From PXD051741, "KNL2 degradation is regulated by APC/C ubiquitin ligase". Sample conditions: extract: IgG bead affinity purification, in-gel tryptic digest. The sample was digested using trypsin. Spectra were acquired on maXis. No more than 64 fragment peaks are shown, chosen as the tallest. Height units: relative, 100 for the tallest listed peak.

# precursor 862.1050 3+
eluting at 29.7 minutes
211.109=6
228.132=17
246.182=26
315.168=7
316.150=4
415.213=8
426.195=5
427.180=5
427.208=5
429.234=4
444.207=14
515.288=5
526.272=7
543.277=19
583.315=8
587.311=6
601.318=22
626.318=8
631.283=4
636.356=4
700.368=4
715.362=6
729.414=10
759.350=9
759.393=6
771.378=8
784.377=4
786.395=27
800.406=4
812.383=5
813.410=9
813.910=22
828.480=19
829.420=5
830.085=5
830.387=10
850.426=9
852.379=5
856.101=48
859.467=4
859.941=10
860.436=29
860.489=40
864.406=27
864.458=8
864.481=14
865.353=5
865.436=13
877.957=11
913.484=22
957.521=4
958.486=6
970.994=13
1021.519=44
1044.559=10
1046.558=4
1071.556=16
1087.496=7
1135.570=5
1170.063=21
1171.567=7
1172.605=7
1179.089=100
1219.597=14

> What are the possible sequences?
- VQSEVTDAKPEEVQSEVKPEEVK | very strong

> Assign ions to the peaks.
- 246.182: y2
- 601.318: y5
- 729.414: y6
- 828.480: y7
- 957.521: y8
- 1044.559: y9
- 1172.605: y10
- 813.910: y14²⁺
- 877.957: y15²⁺
- 913.484: y16²⁺
- 970.994: y17²⁺
- 1021.519: y18²⁺
- 1135.570: y20²⁺
- 1179.089: y21²⁺
- 786.395: y21³⁺
- 228.132: b2
- 315.168: b3
- 444.207: b4
- 543.277: b5
- 759.350: b7
- 830.387: b8
- 958.486: b9
- 1170.063: b21²⁺
- 1219.597: b22²⁺
- 583.315: y5-H2O
- 211.109: b2-NH3
- 426.195: b4-H2O
- 427.180: b4-NH3
- 626.318: b6-H2O
- 812.383: b8-H2O
- 856.101: precursor-H2O³⁺
- 316.150: SEV internal